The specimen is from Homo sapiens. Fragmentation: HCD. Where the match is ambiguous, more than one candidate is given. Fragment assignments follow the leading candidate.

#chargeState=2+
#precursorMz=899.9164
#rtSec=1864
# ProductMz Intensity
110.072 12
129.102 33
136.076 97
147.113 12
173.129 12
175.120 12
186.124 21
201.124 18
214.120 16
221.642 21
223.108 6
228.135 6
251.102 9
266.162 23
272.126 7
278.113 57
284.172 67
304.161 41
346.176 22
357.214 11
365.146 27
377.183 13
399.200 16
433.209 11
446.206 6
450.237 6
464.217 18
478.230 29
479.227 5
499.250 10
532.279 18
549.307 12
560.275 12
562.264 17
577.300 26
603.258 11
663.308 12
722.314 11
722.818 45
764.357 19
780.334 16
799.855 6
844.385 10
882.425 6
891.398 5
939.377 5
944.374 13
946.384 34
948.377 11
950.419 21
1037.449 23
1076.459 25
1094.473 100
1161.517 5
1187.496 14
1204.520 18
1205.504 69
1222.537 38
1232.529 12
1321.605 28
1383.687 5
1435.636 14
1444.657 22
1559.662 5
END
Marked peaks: 147.11 (y_1); 284.17 (y_2); 399.20 (y_3); 562.26 (y_4); 663.31 (y_5); 764.36 (y_6); 950.42 (y_8); 1037.45 (y_9); 1094.47 (y_10); 1222.54 (y_11); 1321.61 (y_12); 1435.64 (y_13); 799.86 (y_14^2); 201.12 (b_2); 478.23 (b_4); 577.30 (b_5); 129.10 (y_1-18); 266.16 (y_2-18); 1076.46 (y_10-18); 1204.52 (y_11-18); 1205.50 (y_11-17); 603.26 (y_11-17^2); 346.18 (b_3-18); 560.28 (b_5-17); 173.13 (a_2); 450.24 (a_4); 549.31 (a_5); 891.40 (parent-17^2); 186.12 (internal NV-28); 214.12 (internal NV); 223.11 (internal SY-28); 228.14 (internal VQ); 251.10 (internal SY); 278.11 (internal YN); 365.15 (internal SYN); 377.18 (internal YNV); 464.22 (internal SYNV); 110.07 (imm. H); 136.08 (imm. Y)
Candidate: LSYNVQGSGETTYDHK
Probability: 99%
Mods: none | Elemental formula: C77H115N21O29 | Mass error: +0.7 ppm | Matched intensity: 73% | Backbone bonds with an ion: 13 of 15 | Source protein: Apolipoprotein B-100 (APOB, P04114) | Measured neutral mass: 1797.818 Da